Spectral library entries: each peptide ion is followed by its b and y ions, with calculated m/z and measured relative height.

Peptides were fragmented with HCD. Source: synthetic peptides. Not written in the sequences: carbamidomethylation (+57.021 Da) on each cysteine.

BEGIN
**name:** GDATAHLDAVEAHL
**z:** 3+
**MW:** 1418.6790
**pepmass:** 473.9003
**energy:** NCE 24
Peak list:
#1 132.102, 2 [y1]
#2 173.056, 35 [b2]
#3 235.124, 1 [y4++]
#4 244.093, 8 [b3]
#5 269.161, 9 [y2]
#6 284.658, 4 [y5++]
#7 320.177, 1 [y6++]
#8 340.198, 8 [y3]
#9 345.140, 2 [b4]
#10 377.690, 1 [y7++]
#11 391.177, 1 [b8++]
#12 416.178, 1 [b5]
#13 426.696, 1 [b9++]
#14 434.232, 1 [y8++]
#15 469.241, 21 [y4]
#16 502.762, 18 [y9++]
#17 538.280, 39 [y10++]
#18 553.237, 1 [b6]
#19 568.309, 8 [y5]
#20 588.804, 56 [y11++]
#21 624.323, 100 [y12++]
#22 639.346, 6 [y6]
#23 666.321, 1 [b7]
#24 681.836, 2 [y13++]
#25 754.373, 8 [y7]
#26 781.348, 1 [b8]
#27 852.385, 4 [b9]
#28 867.457, 6 [y8]
#29 951.453, 1 [b10]
#30 1004.516, 1 [y9]
END

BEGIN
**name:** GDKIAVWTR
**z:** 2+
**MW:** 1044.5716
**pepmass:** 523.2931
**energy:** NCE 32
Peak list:
#1 173.056, 2 [b2]
#2 175.119, 6 [y1]
#3 276.167, 3 [y2]
#4 301.151, 8 [b3]
#5 414.235, 23 [b4]
#6 437.269, 13 [y7++]
#7 462.246, 13 [y3]
#8 485.272, 5 [b5]
#9 494.782, 2 [y8++]
#10 561.314, 21 [y4]
#11 584.340, 2 [b6]
#12 632.352, 100 [y5]
#13 745.436, 49 [y6]
#14 770.420, 1 [b7]
#15 873.531, 3 [y7]
END

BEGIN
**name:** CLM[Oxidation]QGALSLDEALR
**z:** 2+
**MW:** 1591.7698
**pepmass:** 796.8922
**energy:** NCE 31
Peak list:
#1 175.119, 16 [y1]
#2 274.122, 39 [b2]
#3 288.203, 6 [y2]
#4 359.240, 11 [y3]
#5 421.157, 50 [b3]
#6 488.283, 24 [y4]
#7 549.216, 11 [b4]
#8 586.817, 1 [y11++]
#9 603.310, 21 [y5]
#10 606.237, 7 [b5]
#11 660.335, 17 [y12++]
#12 677.275, 12 [b6]
#13 716.394, 23 [y6]
#14 716.877, 2 [y13++]
#15 790.359, 6 [b7]
#16 803.426, 87 [y7]
#17 877.391, 1 [b8]
#18 916.510, 66 [y8]
#19 987.547, 33 [y9]
#20 1044.568, 100 [y10]
#21 1172.627, 56 [y11]
#22 1319.662, 23 [y12]
END

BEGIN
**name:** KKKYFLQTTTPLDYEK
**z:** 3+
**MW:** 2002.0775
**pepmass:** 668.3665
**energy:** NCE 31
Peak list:
#1 129.102, 53 [b2++]
#2 147.113, 20 [y1]
#3 257.197, 10 [b2]
#4 276.155, 7 [y2]
#5 382.695, 31 [y6++]
#6 385.292, 3 [b3]
#7 404.758, 10 [b6++]
#8 433.219, 6 [y7++]
#9 439.219, 22 [y3]
#10 468.787, 20 [b7++]
#11 519.311, 15 [b8++]
#12 548.355, 4 [b4]
#13 554.246, 13 [y4]
#14 569.835, 10 [b9++]
#15 620.358, 15 [b10++]
#16 667.330, 8 [y5]
#17 695.424, 7 [b5]
#18 764.383, 100 [y6]
#19 782.940, 7 [b13++]
#20 808.508, 14 [b6]
#21 864.472, 3 [b14++]
#22 865.430, 36 [y7]
#23 873.951, 4 [y14++]
#24 928.993, 3 [b15++]
#25 936.567, 6 [b7]
#26 937.999, 5 [y15++]
#27 966.478, 26 [y8]
#28 1037.614, 4 [b8]
#29 1067.526, 27 [y9]
#30 1195.584, 3 [y10]
#31 1239.710, 2 [b10]
END

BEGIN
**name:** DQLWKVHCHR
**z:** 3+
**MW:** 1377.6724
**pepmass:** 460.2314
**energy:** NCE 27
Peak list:
#1 175.119, 16 [y1]
#2 236.608, 3 [y3++]
#3 244.093, 48 [b2]
#4 305.137, 8 [y4++]
#5 312.178, 5 [y2]
#6 354.672, 7 [y5++]
#7 357.177, 7 [b3]
#8 418.719, 28 [y6++]
#9 472.209, 17 [y3]
#10 511.759, 70 [y7++]
#11 568.301, 100 [y8++]
#12 609.267, 16 [y4]
#13 632.330, 2 [y9++]
#14 708.336, 11 [y5]
#15 836.431, 4 [y6]
END

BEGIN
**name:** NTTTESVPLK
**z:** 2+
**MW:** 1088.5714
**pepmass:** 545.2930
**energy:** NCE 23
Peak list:
#1 147.113, 6 [y1]
#2 216.098, 61 [b2]
#3 260.197, 2 [y2]
#4 317.146, 3 [b3]
#5 357.250, 36 [y3]
#6 387.224, 1 [y7++]
#7 437.748, 4 [y8++]
#8 456.318, 6 [y4]
#9 488.271, 10 [y9++]
#10 543.350, 11 [y5]
#11 547.236, 1 [b5]
#12 634.268, 1 [b6]
#13 672.393, 18 [y6]
#14 733.336, 2 [b7]
#15 773.440, 51 [y7]
#16 874.488, 100 [y8]
#17 975.536, 2 [y9]
END

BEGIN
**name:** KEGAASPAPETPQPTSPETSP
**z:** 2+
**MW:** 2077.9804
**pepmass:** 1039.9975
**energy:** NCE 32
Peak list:
#1 116.071, 18 [y1]
#2 203.103, 11 [y2]
#3 258.145, 8 [b2]
#4 304.150, 7 [y3]
#5 315.166, 1 [b3]
#6 386.203, 4 [b4]
#7 433.193, 3 [y4]
#8 457.241, 10 [b5]
#9 520.256, 1 [b11++]
#10 530.246, 42 [y5]
#11 544.273, 28 [b6]
#12 617.278, 5 [y6]
#13 632.812, 2 [b13++]
#14 641.325, 3 [b7]
#15 681.338, 2 [b14++]
#16 712.362, 45 [b8]
#17 775.378, 3 [b16++]
#18 809.415, 3 [b9]
#19 815.378, 18 [y8]
#20 888.426, 2 [b18++]
#21 938.458, 11 [b10]
#22 943.437, 1 [y9]
#23 1039.505, 25 [b11]
#24 1040.490, 100 [y10]
#25 1141.537, 2 [y11]
#26 1264.617, 25 [b13]
#27 1367.633, 2 [y13]
#28 1462.717, 2 [b15]
#29 1549.749, 3 [b16]
END

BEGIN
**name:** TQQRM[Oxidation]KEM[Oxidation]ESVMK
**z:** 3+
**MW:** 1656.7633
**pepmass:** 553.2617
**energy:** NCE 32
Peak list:
#1 147.113, 100 [y1]
#2 230.114, 48 [b2]
#3 278.153, 41 [y2]
#4 459.727, 18 [b7++]
#5 464.254, 18 [y4]
#6 499.238, 21 [y8++]
#7 533.244, 12 [b8++]
#8 597.766, 16 [b9++]
#9 641.282, 33 [b10++]
#10 650.807, 22 [y10++]
#11 661.309, 15 [b5]
#12 690.816, 41 [b11++]
#13 714.836, 54 [y11++]
#14 740.332, 19 [y6]
#15 756.336, 23 [b12++]
END

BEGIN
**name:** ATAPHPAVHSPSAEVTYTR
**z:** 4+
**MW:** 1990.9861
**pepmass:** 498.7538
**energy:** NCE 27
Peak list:
#1 173.092, 16 [b2]
#2 175.119, 9 [y1]
#3 270.642, 11 [y4++]
#4 276.167, 12 [y2]
#5 320.177, 5 [y5++]
#6 373.203, 4 [b8++]
#7 439.230, 41 [y3]
#8 441.733, 4 [b9++]
#9 478.241, 5 [b5]
#10 485.249, 4 [b10++]
#11 512.259, 7 [y9++]
#12 540.278, 77 [y4]
#13 551.278, 14 [y15+++]
#14 555.775, 5 [y10++]
#15 577.291, 10 [b12++]
#16 583.629, 12 [y16+++]
#17 607.308, 15 [y17+++]
#18 612.810, 15 [b13++]
#19 639.346, 20 [y5]
#20 640.990, 8 [y18+++]
#21 646.331, 8 [b7]
#22 677.331, 100 [b14++]
#23 726.865, 16 [b15++]
#24 757.884, 14 [y14++]
#25 768.389, 4 [y6]
#26 777.389, 6 [b16++]
#27 839.426, 4 [y7]
#28 969.490, 7 [b10]
#29 1023.511, 5 [y9]
END

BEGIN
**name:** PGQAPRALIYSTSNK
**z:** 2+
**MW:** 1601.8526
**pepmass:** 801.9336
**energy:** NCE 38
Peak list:
#1 147.113, 74 [y1]
#2 155.081, 19 [b2]
#3 261.156, 69 [y2]
#4 283.140, 83 [b3]
#5 348.188, 67 [y3]
#6 354.177, 43 [b4]
#7 396.230, 67 [b8++]
#8 449.235, 42 [y4]
#9 452.772, 33 [b9++]
#10 536.267, 42 [y5]
#11 699.331, 39 [y6]
#12 791.452, 59 [b8]
#13 904.536, 100 [b9]
#14 1067.600, 55 [b10]
#15 1154.632, 52 [b11]
#16 1342.711, 16 [b13]
END

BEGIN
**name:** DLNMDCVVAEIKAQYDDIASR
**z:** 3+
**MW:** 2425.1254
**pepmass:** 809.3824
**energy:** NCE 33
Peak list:
#1 175.119, 11 [y1]
#2 229.118, 77 [b2]
#3 262.151, 9 [y2]
#4 333.188, 18 [y3]
#5 343.161, 86 [b3]
#6 446.272, 46 [y4]
#7 474.202, 23 [b4]
#8 561.299, 31 [y5]
#9 583.794, 36 [y10++]
#10 589.229, 8 [b5]
#11 640.336, 27 [y11++]
#12 676.326, 20 [y6]
#13 704.857, 11 [y12++]
#14 740.376, 58 [y13++]
#15 749.259, 4 [b6]
#16 789.910, 68 [y14++]
#17 839.389, 54 [y7]
#18 919.459, 51 [y16++]
#19 967.448, 40 [y8]
#20 976.973, 75 [y17++]
#21 1038.485, 100 [y9]
#22 1042.493, 36 [y18++]
#23 1047.479, 9 [b18++]
#24 1099.514, 39 [y19++]
#25 1166.580, 53 [y10]
#26 1279.664, 23 [y11]
#27 1408.707, 20 [y12]
#28 1479.744, 31 [y13]
#29 1578.812, 16 [y14]
END

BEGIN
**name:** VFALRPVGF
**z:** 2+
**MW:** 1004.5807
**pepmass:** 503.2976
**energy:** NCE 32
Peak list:
#1 166.086, 5 [y1]
#2 223.108, 3 [y2]
#3 247.144, 17 [b2]
#4 294.187, 1 [b5++]
#5 318.181, 4 [b3]
#6 322.176, 1 [y3]
#7 342.713, 1 [b6++]
#8 419.229, 5 [y4]
#9 453.763, 1 [y8++]
#10 575.330, 8 [y5]
#11 587.366, 3 [b5]
#12 684.419, 2 [b6]
#13 688.414, 21 [y6]
#14 759.451, 100 [y7]
#15 783.488, 3 [b7]
#16 840.509, 3 [b8]
#17 906.520, 29 [y8]
END

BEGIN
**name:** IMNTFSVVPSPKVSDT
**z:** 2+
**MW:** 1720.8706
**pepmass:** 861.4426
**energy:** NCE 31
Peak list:
#1 120.066, 2 [y1]
#2 235.092, 2 [y2]
#3 245.132, 18 [b2]
#4 322.124, 1 [y3]
#5 359.175, 12 [b3]
#6 421.193, 1 [y4]
#7 460.222, 11 [b4]
#8 549.288, 4 [y5]
#9 607.291, 3 [b5]
#10 646.341, 52 [y6]
#11 694.323, 3 [b6]
#12 733.373, 8 [y7]
#13 793.391, 2 [b7]
#14 830.425, 100 [y8]
#15 892.460, 2 [b8]
#16 929.494, 34 [y9]
#17 1028.562, 9 [y10]
#18 1115.594, 23 [y11]
#19 1262.663, 10 [y12]
#20 1363.710, 4 [y13]
#21 1400.761, 1 [b13]
#22 1477.753, 5 [y14]
#23 1608.794, 1 [y15]
END